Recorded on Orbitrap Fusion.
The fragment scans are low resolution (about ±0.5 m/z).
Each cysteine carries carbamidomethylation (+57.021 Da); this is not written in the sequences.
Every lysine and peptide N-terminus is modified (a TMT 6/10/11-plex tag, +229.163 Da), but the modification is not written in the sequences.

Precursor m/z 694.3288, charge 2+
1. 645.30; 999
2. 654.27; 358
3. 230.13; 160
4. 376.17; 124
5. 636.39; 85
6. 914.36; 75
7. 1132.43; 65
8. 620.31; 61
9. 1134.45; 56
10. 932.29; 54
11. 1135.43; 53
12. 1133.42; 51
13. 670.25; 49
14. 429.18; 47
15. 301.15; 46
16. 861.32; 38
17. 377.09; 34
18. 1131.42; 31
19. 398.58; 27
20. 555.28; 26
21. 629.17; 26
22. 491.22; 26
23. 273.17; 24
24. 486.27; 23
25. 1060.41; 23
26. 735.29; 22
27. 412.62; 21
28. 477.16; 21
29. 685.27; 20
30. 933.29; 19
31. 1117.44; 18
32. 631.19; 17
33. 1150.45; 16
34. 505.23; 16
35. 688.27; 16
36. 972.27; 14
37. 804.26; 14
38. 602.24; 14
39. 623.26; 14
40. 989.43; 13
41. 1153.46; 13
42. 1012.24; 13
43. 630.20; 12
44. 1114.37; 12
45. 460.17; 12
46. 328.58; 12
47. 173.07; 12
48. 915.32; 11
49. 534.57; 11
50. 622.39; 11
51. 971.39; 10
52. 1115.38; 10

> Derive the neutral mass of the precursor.
1386.643 Da = 2 × (m/z − 1.00728).

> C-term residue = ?
Lysine (K).

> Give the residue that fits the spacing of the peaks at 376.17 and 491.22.
The separation is 115.05, consistent with aspartate (D) at residue mass 115.03.

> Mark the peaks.
273.17 -> a1; 301.15 -> b1; 376.17 -> y1; 377.09 -> y1 M+1; 429.18 -> b2; 486.27 -> b3; 491.22 -> y2; 555.28 -> b4-H3PO4; 620.31 -> y3; 636.39 -> b4-NH3; 645.30 -> precursor-H3PO4^2+; 670.25 -> b5-H3PO4; 685.27 -> precursor-H2O^2+; 735.29 -> y4; 804.26 -> y5-H3PO4; 861.32 -> y6-H3PO4; 914.36 -> b7-H3PO4; 915.32 -> b7-H3PO4 M+1; 989.43 -> y7-H3PO4

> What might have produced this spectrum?
AQGS[Phospho]DEDK
ID confidence: 99%
Next best: nothing close

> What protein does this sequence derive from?
RNA polymerase-associated protein LEO1 (LEO1, Q8WVC0), residues 168 to 175.

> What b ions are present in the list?
b1, b2 and b3.